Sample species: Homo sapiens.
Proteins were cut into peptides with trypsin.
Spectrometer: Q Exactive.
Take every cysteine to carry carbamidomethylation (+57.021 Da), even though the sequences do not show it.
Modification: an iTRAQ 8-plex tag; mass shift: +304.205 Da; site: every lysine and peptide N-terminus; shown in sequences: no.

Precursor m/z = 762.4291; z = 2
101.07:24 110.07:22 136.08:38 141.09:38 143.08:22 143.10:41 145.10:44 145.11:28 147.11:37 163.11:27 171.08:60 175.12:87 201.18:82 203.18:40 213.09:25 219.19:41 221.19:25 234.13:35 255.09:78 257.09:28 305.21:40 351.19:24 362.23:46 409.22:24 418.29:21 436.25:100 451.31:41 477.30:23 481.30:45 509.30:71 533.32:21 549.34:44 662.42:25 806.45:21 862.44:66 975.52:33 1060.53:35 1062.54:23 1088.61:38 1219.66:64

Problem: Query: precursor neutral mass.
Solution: First m/z − 1.00728, then × 2: 1522.844 Da.

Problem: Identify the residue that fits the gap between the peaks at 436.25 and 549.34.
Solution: Peak-to-peak difference 113.09; matches leucine or isoleucine (L/I), residue mass 113.08.

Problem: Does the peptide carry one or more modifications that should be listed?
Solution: No modification to report.

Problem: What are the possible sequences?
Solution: MILPVGAESFR - high, 99%

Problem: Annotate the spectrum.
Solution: 436.25 b1; 175.12 y1; 862.44 y8; 549.34 b2; 1088.61 y10; 975.52 y9; 662.42 b3; 409.22 y3

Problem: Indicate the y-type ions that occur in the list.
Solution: y1, y3, y8, y9 and y10.

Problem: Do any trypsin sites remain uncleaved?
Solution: There are none.

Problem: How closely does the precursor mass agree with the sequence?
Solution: Referenced to the computed m/z of 762.4315, the error is -3.1 ppm.